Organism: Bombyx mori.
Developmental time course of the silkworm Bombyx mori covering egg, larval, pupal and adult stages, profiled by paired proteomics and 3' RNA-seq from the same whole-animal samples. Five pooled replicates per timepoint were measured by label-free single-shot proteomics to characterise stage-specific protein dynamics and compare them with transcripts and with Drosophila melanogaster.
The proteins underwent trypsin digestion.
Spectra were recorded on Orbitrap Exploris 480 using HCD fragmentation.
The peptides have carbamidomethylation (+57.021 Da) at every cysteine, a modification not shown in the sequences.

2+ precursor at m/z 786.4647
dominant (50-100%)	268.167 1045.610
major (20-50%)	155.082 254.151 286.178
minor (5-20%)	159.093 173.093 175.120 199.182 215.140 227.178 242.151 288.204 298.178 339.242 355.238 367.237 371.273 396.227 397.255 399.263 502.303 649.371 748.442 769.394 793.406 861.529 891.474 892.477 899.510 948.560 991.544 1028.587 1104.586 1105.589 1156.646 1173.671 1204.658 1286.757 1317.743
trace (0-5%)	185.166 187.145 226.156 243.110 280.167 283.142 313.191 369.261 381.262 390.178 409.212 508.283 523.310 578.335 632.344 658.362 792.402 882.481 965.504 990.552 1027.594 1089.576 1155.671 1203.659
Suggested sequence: ATILQPSLVFNQIK
Probability: 99%
Modified residues: none | Chemical formula: C73H122N18O20 | Calculated monoisotopic mass: 1570.9083 Da | Intensity explained: 64% | Cleavages seen: 9 of 13 | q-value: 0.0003 | Source protein: Prostaglandin reductase 1 (778466, Q1HPR4) | Protein's organism: Bombyx mori | Measured neutral mass: 1570.915 Da | Order not shown by the fragments: A1-T2, N11-K14
Peak annotations:
- 1045.610: y9
- 268.167: b3-18
- 155.082: b2-18
- 286.178: b3
- 649.371: y5
- 1156.646: y10-17
- 399.263: b4
- 242.151: int(LQ)
- 502.303: y4
- 748.442: y6
- 199.182: int(IL-28)
- 173.093: b2
- 1028.587: y9-17
- 227.178: int(IL)
- 948.560: y8
- 1173.671: y10
- 1286.757: y11
- 298.178: int(PSL)
- 215.140: int(TI)
- 355.238: int(ILQ)
- 861.529: y7
- 390.178: int(FNQ)
- 187.145: int(TI-28)
- 1027.594: y9-18
- 243.110: int(NQ)
- 578.335: y10-18^2
- 632.344: y5-17
- 658.362: int(PSLVFN)
- 280.167: int(PSL-18)
- 523.310: y9^2